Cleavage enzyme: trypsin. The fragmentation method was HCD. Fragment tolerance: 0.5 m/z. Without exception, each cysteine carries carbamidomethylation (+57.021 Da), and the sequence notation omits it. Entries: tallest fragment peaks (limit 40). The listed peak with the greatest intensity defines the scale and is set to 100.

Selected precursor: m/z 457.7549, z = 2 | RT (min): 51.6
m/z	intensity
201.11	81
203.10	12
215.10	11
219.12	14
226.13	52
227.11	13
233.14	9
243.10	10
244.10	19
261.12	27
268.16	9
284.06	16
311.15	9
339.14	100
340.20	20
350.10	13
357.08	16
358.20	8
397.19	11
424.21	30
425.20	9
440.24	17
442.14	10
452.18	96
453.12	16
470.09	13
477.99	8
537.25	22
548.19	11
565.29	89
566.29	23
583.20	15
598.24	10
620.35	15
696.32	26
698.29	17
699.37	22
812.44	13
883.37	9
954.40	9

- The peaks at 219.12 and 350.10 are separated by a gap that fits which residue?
  Measured gap 130.98 versus residue mass 131.04: a match to methionine (M).

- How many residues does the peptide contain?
  Residues: 8.

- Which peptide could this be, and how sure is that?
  {"PQLILMEA": "secure"}

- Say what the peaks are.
  219.12 -> y2, 350.10 -> y3, 226.13 -> b2, 339.14 -> b3, 452.18 -> b4, 565.29 -> b5, 696.32 -> b6, 548.19 -> b5-NH3, 311.15 -> a3, 424.21 -> a4, 453.12 -> b4 13C, 566.29 -> b5 13C

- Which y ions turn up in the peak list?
  y2 and y3.

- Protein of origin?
  Dihydrolipoyllysine-residue acetyltransferase component of pyruvate dehydrogenase complex (pdhC, P21883), residues 435 to 442.

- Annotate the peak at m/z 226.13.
  What appears at m/z 226.13 is b2, namely the first 2 residues (PQ), charge 1+.